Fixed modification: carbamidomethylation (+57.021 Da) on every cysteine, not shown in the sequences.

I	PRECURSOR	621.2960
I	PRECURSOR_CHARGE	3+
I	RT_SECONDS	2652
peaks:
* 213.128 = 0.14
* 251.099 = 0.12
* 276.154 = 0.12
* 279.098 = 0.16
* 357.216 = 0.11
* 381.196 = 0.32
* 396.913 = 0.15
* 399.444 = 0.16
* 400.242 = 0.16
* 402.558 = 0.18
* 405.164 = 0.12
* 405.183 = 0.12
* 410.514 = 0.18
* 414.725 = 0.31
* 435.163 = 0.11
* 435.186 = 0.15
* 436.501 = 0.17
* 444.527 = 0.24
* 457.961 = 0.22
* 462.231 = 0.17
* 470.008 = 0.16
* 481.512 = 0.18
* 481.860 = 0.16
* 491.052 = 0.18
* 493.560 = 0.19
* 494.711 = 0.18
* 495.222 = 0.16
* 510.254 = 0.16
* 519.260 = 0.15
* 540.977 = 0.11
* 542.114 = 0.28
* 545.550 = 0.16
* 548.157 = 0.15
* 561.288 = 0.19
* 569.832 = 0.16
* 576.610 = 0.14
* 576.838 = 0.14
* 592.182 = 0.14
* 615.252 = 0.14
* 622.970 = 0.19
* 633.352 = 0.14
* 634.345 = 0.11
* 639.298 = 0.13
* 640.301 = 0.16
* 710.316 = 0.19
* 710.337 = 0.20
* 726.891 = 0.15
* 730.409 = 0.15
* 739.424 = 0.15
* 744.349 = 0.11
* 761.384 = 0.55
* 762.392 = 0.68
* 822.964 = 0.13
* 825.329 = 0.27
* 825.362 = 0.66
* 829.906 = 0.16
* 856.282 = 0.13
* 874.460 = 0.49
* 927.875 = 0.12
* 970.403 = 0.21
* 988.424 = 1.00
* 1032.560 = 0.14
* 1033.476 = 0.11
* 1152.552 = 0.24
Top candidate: KDIFQEIYDAEYAEK
P(correct): 99%
Other contenders: n/a
Mods: none
Chemical formula: C85H124N18O29
Calculated monoisotopic mass: 1860.8782 Da
Mass error: -6.4 ppm
Share of listed intensity explained: 36%
Bond coverage: 8 of 14
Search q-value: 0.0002
Observed mass: 1860.866 Da
Residues the ladder does not order: K1-I3, F4-E6, Y12-A13, E14-K15
Assigned peaks:
| m/z | ion |
|---|---|
| 276.154 | y2 |
| 357.216 | b3 |
| 381.196 | b6^2+ |
| 435.186 | int(AEYA) |
| 494.711 | y8^2+ |
| 510.254 | y4 |
| 519.260 | b8^2+ |
| 639.298 | y5 |
| 710.337 | y6 |
| 744.349 | b6-NH3 |
| 761.384 | b6 |
| 825.362 | y7 |
| 874.460 | b7 |
| 970.403 | y8-H2O |
| 988.424 | y8 |
| 1152.552 | b9 |

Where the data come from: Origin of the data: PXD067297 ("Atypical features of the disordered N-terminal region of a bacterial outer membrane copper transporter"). Source species: Caulobacter vibrioides NA1000. Digestion protease: trypsin. Measurements were performed with timsTOF Pro as the instrument.